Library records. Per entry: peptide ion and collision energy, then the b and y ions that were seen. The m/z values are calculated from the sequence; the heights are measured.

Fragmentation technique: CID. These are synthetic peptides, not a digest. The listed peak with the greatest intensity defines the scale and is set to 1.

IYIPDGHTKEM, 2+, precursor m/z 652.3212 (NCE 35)
277.1547 | 0.48 <b2>
279.1009 | 0.02 <y2>
390.2387 | 0.13 <b3>
407.1959 | 0.03 <y3>
449.2269 | 0.02 <b8++>
457.7055 | 0.14 <y8++>
487.2915 | 0.09 <b4>
508.2436 | 0.04 <y4>
513.2744 | 0.04 <b9++>
514.2475 | 0.29 <y9++>
577.7957 | 0.16 <b10++>
595.7792 | 0.05 <y10++>
602.3184 | 0.05 <b5>
645.3025 | 0.01 <y5>
702.3239 | 0.05 <y6>
796.3988 | 0.03 <b7>
817.3509 | 0.02 <y7>
897.4465 | 0.05 <b8>
914.4036 | 1.00 <y8>
1025.5415 | 0.07 <b9>
1027.4877 | 0.16 <y9>
1190.5510 | 0.01 <y10>

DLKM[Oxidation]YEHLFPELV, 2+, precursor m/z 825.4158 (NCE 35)
357.2133 | 0.02 <b3>
360.2129 | 0.04 <y3>
398.6809 | 0.01 <b6++>
457.2657 | 0.52 <y4>
467.2104 | 0.05 <b7++>
504.2487 | 0.02 <b4>
523.7524 | 0.02 <b8++>
597.2866 | 0.08 <b9++>
604.3341 | 0.17 <y5>
645.8130 | 0.04 <b10++>
647.3128 | 0.01 <y10++>
667.3120 | 0.05 <b5>
710.3343 | 0.62 <b11++>
711.3603 | 0.21 <y11++>
717.4182 | 0.05 <y6>
766.8763 | 1.00 <b12++>
767.9023 | 0.53 <y12++>
796.3546 | 0.12 <b6>
854.4771 | 0.08 <y7>
933.4135 | 0.07 <b7>
983.5197 | 0.05 <y8>
1046.4976 | 0.24 <b8>
1146.5830 | 0.04 <y9>
1193.5659 | 1.00 <b9>
1293.6184 | 0.07 <y10>
1419.6613 | 0.02 <b11>
1421.7134 | 0.01 <y11>

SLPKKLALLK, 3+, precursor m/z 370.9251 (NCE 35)
147.1128 | 0.04 <y1>
201.1234 | 0.32 <b2>
260.1969 | 0.04 <y2>
279.2047 | 0.07 <y5++>
334.2287 | 0.04 <b6++>
343.2522 | 0.02 <y6++>
373.2809 | 0.04 <y3>
407.2997 | 0.05 <y7++>
444.3181 | 0.11 <y4>
455.8260 | 1.00 <y8++>
554.3661 | 0.05 <b5>
557.4021 | 0.05 <y5>
685.4971 | 0.14 <y6>

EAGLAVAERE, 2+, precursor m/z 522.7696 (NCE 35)
201.0870 | 0.02 <b2>
258.1085 | 0.03 <b3>
304.1616 | 0.08 <y2>
371.1925 | 0.07 <b4>
394.2191 | 0.02 <y7++>
422.7298 | 0.04 <y8++>
433.2041 | 0.18 <y3>
442.2296 | 0.12 <b5>
449.2431 | 0.18 <b9++>
458.2484 | 0.04 <y9++>
504.2412 | 1.00 <y4>
541.2980 | 0.10 <b6>
603.3097 | 0.52 <y5>
612.3351 | 0.05 <b7>
674.3468 | 0.56 <y6>
741.3777 | 0.02 <b8>
787.4308 | 0.02 <y7>
844.4523 | 0.07 <y8>
897.4789 | 0.09 <b9>

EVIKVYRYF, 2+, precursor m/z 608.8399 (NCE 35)
229.1183 | 0.12 <b2>
324.6606 | 0.03 <y4++>
329.1496 | 0.05 <y2>
342.2024 | 0.06 <b3>
438.2423 | 0.33 <y6++>
444.7687 | 0.15 <b7++>
470.2973 | 0.05 <b4>
485.2507 | 0.13 <y3>
494.7844 | 0.50 <y7++>
526.3004 | 0.26 <b8++>
544.3186 | 0.16 <y8++>
569.3657 | 0.20 <b5>
648.3140 | 0.91 <y4>
732.4291 | 0.02 <b6>
747.3824 | 1.00 <y5>
875.4774 | 0.45 <y6>
888.5302 | 0.04 <b7>
988.5615 | 0.11 <y7>
1051.5935 | 0.01 <b8>
1087.6299 | 0.03 <y8>

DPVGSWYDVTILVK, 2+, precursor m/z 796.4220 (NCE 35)
246.1812 | 0.02 <y2>
312.1554 | 0.05 <b3>
359.2653 | 0.04 <y3>
369.1768 | 0.04 <b4>
456.2089 | 0.07 <b5>
472.3493 | 0.05 <y4>
475.7815 | 0.01 <y8++>
573.3970 | 0.08 <y5>
642.2882 | 0.09 <b6>
672.4655 | 0.06 <y6>
690.3821 | 0.08 <y12++>
738.9085 | 0.11 <y13++>
787.4924 | 1.00 <y7>
805.3515 | 0.05 <b7>
920.3785 | 0.04 <b8>
950.5557 | 0.32 <y8>
1019.4469 | 0.06 <b9>
1120.4945 | 0.04 <b10>
1136.6350 | 0.26 <y9>
1223.6670 | 0.17 <y10>
1233.5786 | 0.05 <b11>
1280.6885 | 0.49 <y11>
1346.6627 | 0.04 <b12>
1379.7570 | 0.06 <y12>
1445.7311 | 0.04 <b13>

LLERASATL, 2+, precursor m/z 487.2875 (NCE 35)
227.1754 | 0.21 <b2>
233.1496 | 0.31 <y2>
256.6632 | 0.10 <b4++>
292.1818 | 0.07 <b5++>
304.1867 | 0.10 <y3>
356.2180 | 0.66 <b3>
374.2034 | 0.17 <y7++>
391.2187 | 0.07 <y4>
421.7402 | 1.00 <b8++>
430.7455 | 0.21 <y8++>
462.2558 | 0.03 <y5>
512.3191 | 0.10 <b4>
583.3562 | 0.10 <b5>
618.3569 | 0.07 <y6>
670.3882 | 0.34 <b6>
741.4254 | 0.45 <b7>
747.3995 | 0.59 <y7>
842.4730 | 0.55 <b8>
860.4836 | 0.03 <y8>

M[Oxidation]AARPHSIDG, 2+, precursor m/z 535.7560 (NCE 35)
191.0663 | 0.04 <y2>
219.0798 | 0.03 <b2>
290.1169 | 0.02 <b3>
304.1503 | 0.03 <y3>
340.6685 | 0.11 <b6++>
384.1845 | 0.44 <b7++>
391.1823 | 0.06 <y4>
426.7198 | 0.29 <y8++>
440.7265 | 0.46 <b8++>
446.2180 | 0.17 <b4>
462.2383 | 0.04 <y9++>
498.2400 | 1.00 <b9++>
625.2940 | 0.16 <y6>
680.3297 | 0.29 <b6>
767.3617 | 0.13 <b7>
781.3951 | 0.05 <y7>
852.4323 | 0.08 <y8>
880.4458 | 0.03 <b8>
923.4694 | 0.02 <y9>

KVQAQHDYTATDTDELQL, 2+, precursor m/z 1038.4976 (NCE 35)
555.3250 | 0.02 <b5>
679.8204 | 0.02 <b12++>
692.3839 | 0.04 <b6>
718.3618 | 0.04 <y6>
730.3442 | 0.01 <b13++>
787.8577 | 0.10 <b14++>
807.4108 | 0.13 <b7>
833.3887 | 0.02 <y7>
852.3790 | 0.17 <b15++>
908.9210 | 0.51 <b16++>
924.9160 | 0.02 <y16++>
934.4364 | 0.05 <y8>
970.4741 | 0.12 <b8>
972.9503 | 1.00 <b17++>
974.4501 | 0.11 <y17++>
1005.4735 | 0.09 <y9>
1071.5217 | 0.11 <b9>
1106.5211 | 0.05 <y10>
1142.5588 | 0.14 <b10>
1243.6066 | 0.08 <b11>
1269.5845 | 0.04 <y11>
1358.6335 | 0.16 <b12>
1384.6115 | 0.02 <y12>
1459.6812 | 0.03 <b13>
1521.6704 | 0.03 <y13>
1574.7081 | 0.07 <b14>
1703.7507 | 0.05 <b15>
1720.7660 | 0.02 <y15>
1816.8348 | 0.09 <b16>